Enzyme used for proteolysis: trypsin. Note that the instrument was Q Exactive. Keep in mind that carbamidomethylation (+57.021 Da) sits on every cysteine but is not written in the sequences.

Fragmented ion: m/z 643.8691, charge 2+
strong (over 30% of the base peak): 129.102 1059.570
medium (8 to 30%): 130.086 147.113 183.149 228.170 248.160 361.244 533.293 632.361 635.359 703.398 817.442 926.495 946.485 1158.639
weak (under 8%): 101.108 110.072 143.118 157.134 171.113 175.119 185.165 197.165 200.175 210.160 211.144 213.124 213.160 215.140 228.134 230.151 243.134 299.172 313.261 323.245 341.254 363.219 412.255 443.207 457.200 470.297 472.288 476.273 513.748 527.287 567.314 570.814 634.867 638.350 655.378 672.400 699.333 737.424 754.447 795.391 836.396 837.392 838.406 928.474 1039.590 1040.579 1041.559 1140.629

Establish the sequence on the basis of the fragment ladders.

The uncharged mass of the precursor at m/z 643.8691 (2+) is 1285.724 Da.

From a start of water plus a proton (19.018), the y ions read from the C-terminal end:
y1 147.113: +128.095 = K
y2 248.160: +101.047 = T
y3 361.244: +113.084 = L/I
y4 476.273: +115.029 = D
y5 533.293: +57.020 = G
y6 632.361: +99.068 = V
y7 703.398: +71.037 = A
y8 817.442: +114.044 = N
y9 946.485: +129.043 = E
y10 1059.570: +113.085 = L/I
y11 1158.639: +99.069 = V
How far from the last y ion to MH+? 128.09 = K

Reading the b ions from the N-terminus, with a proton (1.007) as the start:
b2 228.170: +227.163 = a gap consistent with K + V
b3 341.254: +113.084 = L/I
b4 470.297: +129.043 = E
b6 655.378: +185.081 = a gap consistent with A + N, or G + Q
b7 754.447: +99.069 = V
b9 926.495: +172.048 = a gap consistent with D + G
b11 1140.629: +214.134 = a gap consistent with L/I + T
How far from the last b ion to MH+ minus water? 128.09 = K

matched_peptide = KVIENAVGDLTK; calculated_mass = 1285.724 Da. The steps do not tell L from I, so the letters chosen there are not shown by the ladders.

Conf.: 0.99
Explained peaks: 101.108 (a1), 129.102 (y1-H2O), 130.086 (y1-NH3), 143.118 (int AV-CO), 147.113 (y1), 171.113 (int AV), 185.165 (int VI-CO), 200.175 (a2), 210.160 (b2-H2O), 211.144 (b2-NH3), 213.160 (int VI), 215.140 (int LT), 228.134 (int AVG), 228.170 (b2), 230.151 (y2-H2O), 243.134 (int IE), 248.160 (y2), 313.261 (a3), 323.245 (b3-H2O), 341.254 (b3), 361.244 (y3), 470.297 (b4), 476.273 (y4), 533.293 (y5), 567.314 (b5-NH3), 570.814 (b11²⁺), 632.361 (y6), 634.867 (precursor-H2O²⁺), 635.359 (precursor-NH3²⁺), 638.350 (b6-NH3), 655.378 (b6), 703.398 (y7), 737.424 (b7-NH3), 754.447 (b7), 817.442 (y8), 926.495 (b9), 928.474 (y9-H2O), 946.485 (y9), 1041.559 (y10-H2O), 1059.570 (y10), 1140.629 (b11), 1158.639 (y11)